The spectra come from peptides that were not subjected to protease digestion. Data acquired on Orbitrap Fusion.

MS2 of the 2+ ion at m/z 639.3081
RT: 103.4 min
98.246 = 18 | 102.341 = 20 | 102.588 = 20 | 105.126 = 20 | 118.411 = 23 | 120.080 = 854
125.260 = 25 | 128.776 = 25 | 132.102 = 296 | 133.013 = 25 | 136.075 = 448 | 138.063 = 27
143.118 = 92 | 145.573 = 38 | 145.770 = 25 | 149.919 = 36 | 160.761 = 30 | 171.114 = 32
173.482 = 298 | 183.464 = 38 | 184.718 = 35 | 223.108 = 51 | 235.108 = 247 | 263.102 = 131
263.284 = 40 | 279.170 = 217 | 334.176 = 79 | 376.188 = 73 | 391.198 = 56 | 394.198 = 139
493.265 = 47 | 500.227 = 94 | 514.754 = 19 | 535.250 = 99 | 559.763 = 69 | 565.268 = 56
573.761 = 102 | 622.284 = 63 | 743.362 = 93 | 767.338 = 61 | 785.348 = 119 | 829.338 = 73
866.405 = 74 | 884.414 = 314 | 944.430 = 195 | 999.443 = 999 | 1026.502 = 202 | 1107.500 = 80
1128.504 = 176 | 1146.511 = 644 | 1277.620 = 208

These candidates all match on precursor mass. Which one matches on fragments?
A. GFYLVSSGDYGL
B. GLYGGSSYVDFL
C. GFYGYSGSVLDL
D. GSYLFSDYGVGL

GLYGGSSYVDFL (B).

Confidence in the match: confident
Explained peaks: 120.08 [immonium F], 132.10 [y1], 136.08 [immonium Y], 143.12 [a2], 171.11 [b2], 235.11 [int DF-CO], 263.10 [int DF], 279.17 [y2], 334.18 [b3], 376.19 [y3-H2O], 391.20 [b4], 394.20 [y3], 493.27 [y4], 535.25 [b6], 622.28 [b7], 743.36 [y6], 767.34 [b8-H2O], 785.35 [b8], 866.41 [b9-H2O], 884.41 [b9], 944.43 [y9], 999.44 [b10], 1107.50 [y10], 1128.50 [b11-H2O], 1146.51 [b11]